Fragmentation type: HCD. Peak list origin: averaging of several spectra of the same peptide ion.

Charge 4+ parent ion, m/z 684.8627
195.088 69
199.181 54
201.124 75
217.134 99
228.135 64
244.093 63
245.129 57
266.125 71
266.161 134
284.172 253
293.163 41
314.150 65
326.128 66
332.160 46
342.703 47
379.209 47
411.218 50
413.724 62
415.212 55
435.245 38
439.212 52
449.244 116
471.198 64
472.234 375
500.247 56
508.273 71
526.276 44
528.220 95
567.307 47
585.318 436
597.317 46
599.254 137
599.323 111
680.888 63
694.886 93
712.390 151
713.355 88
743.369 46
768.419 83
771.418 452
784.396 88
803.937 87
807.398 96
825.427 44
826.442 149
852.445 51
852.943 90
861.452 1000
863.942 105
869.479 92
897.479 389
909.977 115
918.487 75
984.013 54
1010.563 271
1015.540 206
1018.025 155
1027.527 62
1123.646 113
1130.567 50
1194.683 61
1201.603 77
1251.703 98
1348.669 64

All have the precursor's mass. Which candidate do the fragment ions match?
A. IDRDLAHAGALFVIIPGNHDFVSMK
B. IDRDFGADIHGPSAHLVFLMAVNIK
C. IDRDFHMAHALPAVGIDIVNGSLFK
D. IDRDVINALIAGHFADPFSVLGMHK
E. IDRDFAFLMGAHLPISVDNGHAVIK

Option D: IDRDVINALIAGHFADPFSVLGMHK. Matches among the b and y ions: 3 for A, 2 for B, 2 for C, 29 for D and 2 for E.

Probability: 0.99
Peak annotations: 195.088: internal GH, 201.124: a2, 217.134: internal PF-CO, 228.135: internal IN, 245.129: internal PF, 266.125: internal AGH, 266.161: y2-H2O, 284.172: y2, 293.163: y5(2+), 314.150: internal PFS-H2O, 326.128: internal GMH, 332.160: internal PFS, 379.209: internal IAGH, 413.724: b7(2+), 415.212: y3, 439.212: internal LGMH, 449.244: b8(2+), 471.198: internal HFAD, 472.234: y4, 500.247: b4, 508.273: y9(2+), 585.318: y5, 694.886: b13(2+), 743.369: y13(2+), 768.419: b14(2+), 771.418: y7, 803.937: b15(2+), 807.398: y15(2+), 826.442: b7, 852.445: b16-H2O(2+), 852.943: b16-NH3(2+), 861.452: b16(2+), 863.942: y16(2+), 869.479: a8, 897.479: b8, 909.977: b17(2+), 918.487: y8, 1010.563: b9, 1015.540: y9, 1018.025: b19-H2O(2+), 1123.646: b10, 1130.567: y10, 1194.683: b11, 1201.603: y11, 1251.703: b12, 1348.669: y12